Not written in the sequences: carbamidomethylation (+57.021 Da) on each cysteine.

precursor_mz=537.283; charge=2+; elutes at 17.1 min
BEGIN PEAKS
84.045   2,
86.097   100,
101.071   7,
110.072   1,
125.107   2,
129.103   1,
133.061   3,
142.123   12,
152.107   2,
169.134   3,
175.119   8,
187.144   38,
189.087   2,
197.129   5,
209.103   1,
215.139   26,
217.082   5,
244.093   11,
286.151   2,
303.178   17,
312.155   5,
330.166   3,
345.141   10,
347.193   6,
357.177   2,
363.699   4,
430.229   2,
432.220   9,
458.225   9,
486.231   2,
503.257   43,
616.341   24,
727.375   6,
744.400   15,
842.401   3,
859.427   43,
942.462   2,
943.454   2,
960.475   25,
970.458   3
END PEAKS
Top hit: ITDQIAEQR (0.99)
Modified residues: none | Monoisotopic mass: 1072.5513 Da | Explained intensity: 93% | Bonds covered: 8 of 8 | Order not fixed by the main ion series: none
Fragment annotation:
immonium E-H2O: 84.045
immonium L/I: 86.097
immonium Q: 101.071
y1: 175.119
a2: 187.144
int TD-CO: 189.087
b2-H2O: 197.129
b2: 215.139
int TD: 217.082
int DQ: 244.093
y2-NH3: 286.151
y2: 303.178
b3-H2O: 312.155
b3: 330.166
int TDQ: 345.141
int DQI: 357.177
y6-H2O^2+: 363.699
a4: 430.229
y3: 432.220
b4: 458.225
y4-NH3: 486.231
y4: 503.257
y5: 616.341
y6-NH3: 727.375
y6: 744.400
y7-NH3: 842.401
y7: 859.427
y8-H2O: 942.462
y8-NH3: 943.454
y8: 960.475

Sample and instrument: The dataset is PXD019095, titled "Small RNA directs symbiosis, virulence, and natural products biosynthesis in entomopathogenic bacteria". The sample material stems from Photorhabdus laumondii. Cell pellets lysed in deoxycholate buffer, reduced with TCEP, alkylated with chloroacetamide, trypsin digested, desalted on C18 spin columns; nanoLC C18 30 min gradient on Q Exactive Plus, label-free quantification. Proteins were subjected to digestion with trypsin.